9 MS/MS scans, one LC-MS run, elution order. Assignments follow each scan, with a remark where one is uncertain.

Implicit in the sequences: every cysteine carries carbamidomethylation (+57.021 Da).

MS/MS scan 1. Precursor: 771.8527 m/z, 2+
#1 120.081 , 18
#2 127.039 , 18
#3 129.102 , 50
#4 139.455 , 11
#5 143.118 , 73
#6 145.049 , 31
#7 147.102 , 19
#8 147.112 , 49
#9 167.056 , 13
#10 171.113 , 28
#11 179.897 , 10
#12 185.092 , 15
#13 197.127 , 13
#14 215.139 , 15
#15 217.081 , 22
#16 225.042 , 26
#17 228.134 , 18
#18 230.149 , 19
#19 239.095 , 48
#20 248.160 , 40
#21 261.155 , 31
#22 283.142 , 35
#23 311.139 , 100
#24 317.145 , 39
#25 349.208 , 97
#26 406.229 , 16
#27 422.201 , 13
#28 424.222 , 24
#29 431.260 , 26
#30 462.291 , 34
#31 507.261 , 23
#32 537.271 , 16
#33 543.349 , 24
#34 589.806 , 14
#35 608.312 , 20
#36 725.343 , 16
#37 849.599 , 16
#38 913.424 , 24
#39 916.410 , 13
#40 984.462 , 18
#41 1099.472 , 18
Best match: GLGDTDASTTSMTGTK, 99%
Mass error: +1.9 ppm; Matched intensity: 32%; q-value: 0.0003; Protein: Uncharacterized protein (CHLRE_12g534050v5, A0A2K3D506); Termini: one end was not made by the enzyme
Fragment matches: y1 = 147.112; y2 = 248.160; y4 = 406.229; y5 = 537.271; y7 = 725.343; y9 = 913.424; y10 = 984.462; b2 = 171.113; b3 = 228.134; y1-H2O = 129.102; y2-H2O = 230.149; a2 = 143.118

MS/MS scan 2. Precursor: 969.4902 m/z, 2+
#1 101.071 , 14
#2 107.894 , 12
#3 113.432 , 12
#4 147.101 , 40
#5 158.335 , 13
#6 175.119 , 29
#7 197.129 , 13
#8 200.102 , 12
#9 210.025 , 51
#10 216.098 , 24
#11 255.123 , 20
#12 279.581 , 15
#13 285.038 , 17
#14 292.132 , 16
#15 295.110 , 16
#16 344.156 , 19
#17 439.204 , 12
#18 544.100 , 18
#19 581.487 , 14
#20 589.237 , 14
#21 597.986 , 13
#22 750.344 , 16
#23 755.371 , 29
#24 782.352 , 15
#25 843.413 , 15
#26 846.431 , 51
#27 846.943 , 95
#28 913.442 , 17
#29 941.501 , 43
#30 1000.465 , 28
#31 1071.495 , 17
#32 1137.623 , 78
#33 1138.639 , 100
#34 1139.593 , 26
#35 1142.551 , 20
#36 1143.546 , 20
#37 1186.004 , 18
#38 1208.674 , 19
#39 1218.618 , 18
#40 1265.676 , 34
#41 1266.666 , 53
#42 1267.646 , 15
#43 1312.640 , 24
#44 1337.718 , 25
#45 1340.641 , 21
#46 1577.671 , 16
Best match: AGSQQEAGAPVPVAEEQLR via the M+1 peak, 90%
Matched intensity: 24%; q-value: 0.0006; Protein: EF-1-gamma C-terminal domain-containing protein (CHLRE_16g690991v5, A0A2K3CW94)
Fragment matches: y1 = 175.119; y8 = 941.501; y10 = 1137.623; y11 = 1208.674; y12 = 1265.676; b3 = 216.098; b4 = 344.156; b9-H2O = 782.352; a2 = 101.071; internal-AGA = 200.102

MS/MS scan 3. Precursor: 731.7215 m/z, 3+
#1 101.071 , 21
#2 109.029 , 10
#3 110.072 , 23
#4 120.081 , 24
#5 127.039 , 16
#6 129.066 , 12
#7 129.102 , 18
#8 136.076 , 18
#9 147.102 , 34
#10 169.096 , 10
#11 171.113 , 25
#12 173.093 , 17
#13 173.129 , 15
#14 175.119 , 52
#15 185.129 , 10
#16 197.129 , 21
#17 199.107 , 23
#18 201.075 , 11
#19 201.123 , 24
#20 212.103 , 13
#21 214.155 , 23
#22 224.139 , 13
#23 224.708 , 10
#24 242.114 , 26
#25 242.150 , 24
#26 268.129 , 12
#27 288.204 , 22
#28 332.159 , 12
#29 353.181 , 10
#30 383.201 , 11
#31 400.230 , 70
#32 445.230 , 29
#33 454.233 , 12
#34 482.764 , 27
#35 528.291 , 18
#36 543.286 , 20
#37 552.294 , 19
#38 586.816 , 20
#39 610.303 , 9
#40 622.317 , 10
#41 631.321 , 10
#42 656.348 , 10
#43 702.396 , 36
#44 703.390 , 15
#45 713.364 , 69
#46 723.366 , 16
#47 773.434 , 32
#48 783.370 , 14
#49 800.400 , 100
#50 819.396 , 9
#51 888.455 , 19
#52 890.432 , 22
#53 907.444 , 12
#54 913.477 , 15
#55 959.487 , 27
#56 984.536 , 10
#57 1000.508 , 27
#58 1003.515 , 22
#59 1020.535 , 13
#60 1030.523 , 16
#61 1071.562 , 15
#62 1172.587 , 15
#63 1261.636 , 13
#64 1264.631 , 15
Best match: QLQTVHEAITASLSGQQPGAR via the M+1 peak, 99%
Matched intensity: 59%; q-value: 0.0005; Protein: Cilia- and flagella-associated protein 46 (CFAP46, A8ICS9)
Fragment matches: y1 = 175.119; y4 = 400.230; y5 = 528.291; y6 = 656.348; y7 = 713.364; y8 = 800.400; y9 = 913.477; y10 = 1000.508; y11 = 1071.562; y12 = 1172.587; y12 2+ = 586.816; b2 = 242.150; b8 2+ = 454.233; b9 = 1020.535; y4-NH3 = 383.201; y8-NH3 = 783.370; b2-H2O = 224.139; b3-NH3 = 353.181; b7-NH3 = 819.396; b8-NH3 = 890.432; b8-H2O 2+ = 445.230; b9-NH3 = 1003.515; b10-H2O 2+ = 552.294; b12-H2O = 1261.636; b12-H2O 2+ = 631.321; b17-NH3 2+ = 888.455; a1 = 101.071; a2 = 214.155; internal-GA = 129.066; internal-TA = 173.093; internal-TV-CO = 173.129; internal-AI = 185.129; internal-TV = 201.123; H immonium = 110.072

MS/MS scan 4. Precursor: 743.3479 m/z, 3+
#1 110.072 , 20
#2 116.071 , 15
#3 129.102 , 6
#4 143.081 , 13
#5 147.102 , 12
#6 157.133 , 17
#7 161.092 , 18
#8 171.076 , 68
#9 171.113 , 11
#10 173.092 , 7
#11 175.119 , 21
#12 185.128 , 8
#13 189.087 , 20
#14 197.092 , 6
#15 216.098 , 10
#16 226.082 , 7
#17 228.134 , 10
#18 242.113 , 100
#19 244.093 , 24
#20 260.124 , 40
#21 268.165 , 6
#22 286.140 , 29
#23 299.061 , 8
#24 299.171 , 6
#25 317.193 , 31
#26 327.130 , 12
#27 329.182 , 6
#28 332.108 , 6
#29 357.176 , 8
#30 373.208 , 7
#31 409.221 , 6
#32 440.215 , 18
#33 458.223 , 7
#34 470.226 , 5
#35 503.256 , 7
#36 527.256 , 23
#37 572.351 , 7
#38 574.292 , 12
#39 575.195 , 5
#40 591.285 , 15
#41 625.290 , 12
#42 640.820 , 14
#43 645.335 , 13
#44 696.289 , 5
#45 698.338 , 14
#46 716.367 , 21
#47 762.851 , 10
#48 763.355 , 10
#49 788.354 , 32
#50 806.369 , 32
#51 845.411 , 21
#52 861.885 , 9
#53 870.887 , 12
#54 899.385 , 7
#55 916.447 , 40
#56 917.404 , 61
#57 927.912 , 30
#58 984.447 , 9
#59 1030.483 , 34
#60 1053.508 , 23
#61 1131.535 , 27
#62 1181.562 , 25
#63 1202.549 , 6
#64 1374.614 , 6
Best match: STALNESEDVGAHAEAAAADAAR via the M+1 peak, 99%
Matched intensity: 70%; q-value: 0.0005; Protein: Uncharacterized protein (CHLRE_16g654800v5, A0A2K3CT47)
Fragment matches: y1 = 175.119; y3 = 317.193; y5 = 503.256; y6 = 574.292; y7 = 645.335; y8 = 716.367; y9 = 845.411; y10 = 916.447; y11 = 1053.508; y11 2+ = 527.256; y13 = 1181.562; y13 2+ = 591.285; y14 2+ = 640.820; y15 2+ = 698.338; y16 2+ = 762.851; y17 2+ = 806.369; y18 2+ = 870.887; y19 2+ = 927.912; y20 2+ = 984.447; b2 = 189.087; b3 = 260.124; b4 = 373.208; y18-H2O 2+ = 861.885; b2-H2O = 171.076; b3-H2O = 242.113; b5-NH3 = 470.226; a2 = 161.092; internal-AA = 143.081; internal-AL-CO = 157.133; internal-TA = 173.092; internal-AL = 185.128; internal-NE-CO = 216.098; internal-NE-H2O = 226.082; internal-LN = 228.134; internal-NE = 244.093; internal-ALN = 299.171; internal-SED = 332.108; internal-LNE = 357.176; H immonium = 110.072; y16 2+ iso1 = 763.355

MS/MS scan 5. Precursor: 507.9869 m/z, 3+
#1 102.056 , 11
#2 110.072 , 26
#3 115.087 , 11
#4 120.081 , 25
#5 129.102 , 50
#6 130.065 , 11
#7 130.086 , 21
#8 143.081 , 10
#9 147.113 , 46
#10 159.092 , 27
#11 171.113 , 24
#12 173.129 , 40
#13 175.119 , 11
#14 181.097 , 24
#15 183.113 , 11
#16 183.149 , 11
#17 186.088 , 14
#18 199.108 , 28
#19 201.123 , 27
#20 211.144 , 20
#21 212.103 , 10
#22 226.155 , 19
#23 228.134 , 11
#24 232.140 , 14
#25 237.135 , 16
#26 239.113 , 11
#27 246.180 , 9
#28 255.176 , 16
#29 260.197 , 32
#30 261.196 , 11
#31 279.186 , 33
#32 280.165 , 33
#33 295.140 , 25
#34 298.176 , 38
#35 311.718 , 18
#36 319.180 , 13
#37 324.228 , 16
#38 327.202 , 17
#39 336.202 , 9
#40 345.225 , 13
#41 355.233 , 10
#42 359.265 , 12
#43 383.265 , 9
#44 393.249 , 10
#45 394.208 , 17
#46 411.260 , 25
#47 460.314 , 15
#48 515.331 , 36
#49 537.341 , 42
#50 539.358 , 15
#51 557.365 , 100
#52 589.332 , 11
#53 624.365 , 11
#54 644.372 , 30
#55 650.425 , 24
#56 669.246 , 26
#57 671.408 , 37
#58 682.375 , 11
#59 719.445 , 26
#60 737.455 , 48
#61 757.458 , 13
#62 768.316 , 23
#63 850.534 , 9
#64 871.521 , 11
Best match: TPKPLLSLNPTVLK via the M+1 peak, 99%
Matched intensity: 63%; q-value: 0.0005; Protein: Dynein axonemal intermediate chain 4 (BOP5, Q5XPS1)
Fragment matches: y1 = 147.113; y2 = 260.197; y3 = 359.265; y4 = 460.314; y5 = 557.365; y5 2+ = 279.186; y6 = 671.408; y8 = 871.521; b2 = 199.108; b3 = 327.202; b5 = 537.341; b6 = 650.425; b7 = 737.455; b8 = 850.534; y1-H2O = 129.102; y1-NH3 = 130.086; y5-H2O = 539.358; b2-H2O = 181.097; b7-H2O = 719.445; a2 = 171.113; internal-LS-CO = 173.129; internal-LS-H2O = 183.113; internal-PL-CO = 183.149; internal-LS = 201.123; internal-PL = 211.144; internal-NP = 212.103; internal-PK = 226.155; internal-LN = 228.134; internal-PTV-H2O = 280.165; internal-PTV = 298.176; internal-PLL = 324.228; internal-PLLS = 411.260

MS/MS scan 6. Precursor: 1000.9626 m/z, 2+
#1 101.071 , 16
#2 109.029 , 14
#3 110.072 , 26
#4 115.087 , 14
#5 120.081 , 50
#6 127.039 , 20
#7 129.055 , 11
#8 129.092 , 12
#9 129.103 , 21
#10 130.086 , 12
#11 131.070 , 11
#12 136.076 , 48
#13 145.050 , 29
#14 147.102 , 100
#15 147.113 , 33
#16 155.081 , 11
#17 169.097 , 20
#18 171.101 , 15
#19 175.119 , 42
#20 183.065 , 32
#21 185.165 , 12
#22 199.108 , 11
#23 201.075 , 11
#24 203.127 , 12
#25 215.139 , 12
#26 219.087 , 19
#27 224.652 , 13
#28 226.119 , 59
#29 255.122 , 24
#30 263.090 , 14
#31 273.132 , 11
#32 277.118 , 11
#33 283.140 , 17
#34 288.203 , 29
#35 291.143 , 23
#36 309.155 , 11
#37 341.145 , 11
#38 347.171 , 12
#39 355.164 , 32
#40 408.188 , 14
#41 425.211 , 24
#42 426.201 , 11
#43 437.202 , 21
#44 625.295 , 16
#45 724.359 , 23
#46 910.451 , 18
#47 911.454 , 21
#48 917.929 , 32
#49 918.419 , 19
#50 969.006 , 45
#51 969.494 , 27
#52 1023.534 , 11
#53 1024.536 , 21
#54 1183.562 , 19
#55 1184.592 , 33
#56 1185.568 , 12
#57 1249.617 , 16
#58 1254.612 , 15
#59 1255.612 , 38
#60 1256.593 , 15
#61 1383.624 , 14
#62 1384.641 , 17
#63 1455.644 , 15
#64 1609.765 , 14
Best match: FEDPQEACLSVVAESYR via the M+1 peak, 99%
Matched intensity: 32%; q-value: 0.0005; Protein: protein-serine/threonine phosphatase (CHLRE_10g443550v5, A0A2K3DAN5)
Fragment matches: y1 = 175.119; y3 = 425.211; y5 = 625.295; y6 = 724.359; y8 = 910.451; y9 = 1023.534; y10 = 1183.562; y11 = 1254.612; b2 = 277.118; y3-NH3 = 408.188; y16-H2O 2+ = 917.929; y16-NH3 2+ = 918.419; internal-DPQ = 341.145; Q immonium = 101.071; F immonium = 120.081; Y immonium = 136.076; y8 iso1 = 911.454; y9 iso1 = 1024.536; y11 iso1 = 1255.612

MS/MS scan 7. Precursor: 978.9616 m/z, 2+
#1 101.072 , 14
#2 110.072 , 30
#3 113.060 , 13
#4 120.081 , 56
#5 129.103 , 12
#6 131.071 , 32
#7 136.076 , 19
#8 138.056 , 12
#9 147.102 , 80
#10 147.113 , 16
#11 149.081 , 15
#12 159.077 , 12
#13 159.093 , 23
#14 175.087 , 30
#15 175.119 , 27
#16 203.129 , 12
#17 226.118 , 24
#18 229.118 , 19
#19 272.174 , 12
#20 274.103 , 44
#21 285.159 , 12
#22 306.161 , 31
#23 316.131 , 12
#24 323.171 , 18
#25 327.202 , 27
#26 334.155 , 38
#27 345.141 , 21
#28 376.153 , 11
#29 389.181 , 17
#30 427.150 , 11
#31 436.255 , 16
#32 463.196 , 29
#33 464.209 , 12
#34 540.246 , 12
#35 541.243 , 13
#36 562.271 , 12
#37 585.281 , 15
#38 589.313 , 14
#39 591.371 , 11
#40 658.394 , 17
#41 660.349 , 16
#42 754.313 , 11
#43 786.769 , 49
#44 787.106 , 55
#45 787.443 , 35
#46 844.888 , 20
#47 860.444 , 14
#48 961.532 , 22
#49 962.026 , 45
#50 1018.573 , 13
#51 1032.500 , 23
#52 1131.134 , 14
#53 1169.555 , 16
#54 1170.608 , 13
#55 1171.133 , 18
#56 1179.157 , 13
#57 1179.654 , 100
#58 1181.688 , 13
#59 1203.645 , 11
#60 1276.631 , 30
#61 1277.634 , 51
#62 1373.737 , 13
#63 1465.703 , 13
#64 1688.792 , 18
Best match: TGDAFSTPYQ[+0.9840]LDAWQQK, 40%; or TGDAFSTPYQLDAWQQK via the M+1 peak, 35%; or none of these, 25%
The 1 Da shift has two readings: isotope or deamidation.
Fragment matches under the best match: y1 = 147.113; y4 = 589.313; y5 = 660.349; y10 = 1277.634; y12 = 1465.703; b2 = 159.077; b3 = 274.103; b4 = 345.141; y1-H2O = 129.103; Q immonium = 101.072; F immonium = 120.081; Y immonium = 136.076; W immonium = 159.093

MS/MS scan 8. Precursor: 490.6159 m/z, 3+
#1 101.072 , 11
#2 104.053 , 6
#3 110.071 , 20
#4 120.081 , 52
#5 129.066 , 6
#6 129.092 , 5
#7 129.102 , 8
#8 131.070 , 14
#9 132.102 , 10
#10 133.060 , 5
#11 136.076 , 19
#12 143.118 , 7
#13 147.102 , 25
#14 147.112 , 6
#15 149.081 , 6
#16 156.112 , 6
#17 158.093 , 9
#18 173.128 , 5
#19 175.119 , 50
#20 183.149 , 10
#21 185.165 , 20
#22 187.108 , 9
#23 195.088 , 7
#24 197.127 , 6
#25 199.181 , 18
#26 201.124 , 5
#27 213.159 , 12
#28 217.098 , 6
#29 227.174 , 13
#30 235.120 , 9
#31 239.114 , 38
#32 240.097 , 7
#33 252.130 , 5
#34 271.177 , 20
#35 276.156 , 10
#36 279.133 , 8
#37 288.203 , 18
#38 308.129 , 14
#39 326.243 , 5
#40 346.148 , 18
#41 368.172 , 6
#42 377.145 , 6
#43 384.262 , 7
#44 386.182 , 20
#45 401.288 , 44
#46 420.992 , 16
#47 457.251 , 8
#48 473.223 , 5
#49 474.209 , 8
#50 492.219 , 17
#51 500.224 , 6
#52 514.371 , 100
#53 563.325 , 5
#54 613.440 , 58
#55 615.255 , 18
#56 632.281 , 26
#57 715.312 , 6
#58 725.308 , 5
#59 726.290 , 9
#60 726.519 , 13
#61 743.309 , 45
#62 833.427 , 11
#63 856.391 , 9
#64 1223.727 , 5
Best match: THFNDQLVLLLR via the M+1 peak, 99%
Matched intensity: 66%; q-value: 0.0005
Fragment matches: y1 = 175.119; y2 = 288.203; y3 = 401.288; y4 = 514.371; y5 = 613.440; y6 = 726.519; b2 = 239.114; b3 = 386.182; b4 = 500.224; b5 = 615.255; b5 2+ = 308.129; b6 = 743.309; b7 = 856.391; y1-NH3 = 158.093; y2-NH3 = 271.177; y3-NH3 = 384.262; b3-H2O = 368.172; b6-NH3 = 726.290; a6 = 715.312; internal-LV-CO = 185.165; internal-LL-CO = 199.181; internal-LV = 213.159; internal-LL = 227.174; internal-LVL = 326.243; internal-FND = 377.145; Q immonium = 101.072; H immonium = 110.071; F immonium = 120.081

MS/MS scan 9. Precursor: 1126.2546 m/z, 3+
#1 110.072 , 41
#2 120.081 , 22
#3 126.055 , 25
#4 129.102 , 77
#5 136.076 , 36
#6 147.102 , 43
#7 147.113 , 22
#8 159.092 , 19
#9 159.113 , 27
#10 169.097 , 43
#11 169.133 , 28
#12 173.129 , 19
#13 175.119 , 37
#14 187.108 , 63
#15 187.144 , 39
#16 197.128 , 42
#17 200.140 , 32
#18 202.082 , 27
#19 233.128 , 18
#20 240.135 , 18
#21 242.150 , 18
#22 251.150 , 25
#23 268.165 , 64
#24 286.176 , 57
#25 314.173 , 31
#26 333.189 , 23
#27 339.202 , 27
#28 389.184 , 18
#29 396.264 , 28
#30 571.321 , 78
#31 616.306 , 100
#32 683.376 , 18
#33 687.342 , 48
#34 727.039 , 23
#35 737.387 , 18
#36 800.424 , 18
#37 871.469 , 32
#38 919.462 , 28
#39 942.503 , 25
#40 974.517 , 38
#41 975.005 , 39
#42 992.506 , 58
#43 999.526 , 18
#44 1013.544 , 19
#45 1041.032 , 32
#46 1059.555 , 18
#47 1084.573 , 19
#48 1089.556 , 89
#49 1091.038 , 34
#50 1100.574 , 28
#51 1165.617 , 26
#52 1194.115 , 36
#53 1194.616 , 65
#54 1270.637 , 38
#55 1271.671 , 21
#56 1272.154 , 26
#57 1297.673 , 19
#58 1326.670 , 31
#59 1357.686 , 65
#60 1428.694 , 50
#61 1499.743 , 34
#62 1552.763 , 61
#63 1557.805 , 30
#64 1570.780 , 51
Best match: SVVVDYGLGVGPDGLPVAKPEPEPQVTEVAGSGR via the M+1 peak, 90%
Matched intensity: 32%; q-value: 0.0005; Protein: Uncharacterized protein (CHLRE_01g025400v5, A0A2K3E6E5)
Fragment matches: y1 = 175.119; y11 = 1100.574; y13 = 1326.670; y15 = 1552.763; y19 2+ = 974.517; y21 2+ = 1059.555; y23 2+ = 1165.617; y24 2+ = 1194.115; y26 2+ = 1272.154; b2 = 187.108; b3 = 286.176; b2-H2O = 169.097; b3-H2O = 268.165; a2 = 159.113; internal-GSG = 202.082; internal-VVD = 314.173; internal-PVAK = 396.264; Y immonium = 136.076; y24 2+ iso1 = 1194.616

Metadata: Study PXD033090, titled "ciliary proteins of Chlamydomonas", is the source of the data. The sample material stems from Chlamydomonas reinhardtii. Sample details: strain: 21gr (CC-1690, mt+); genotype: wild type; material: cilia. Proteolysis: trypsin. These are HCD spectra acquired on Q Exactive HF.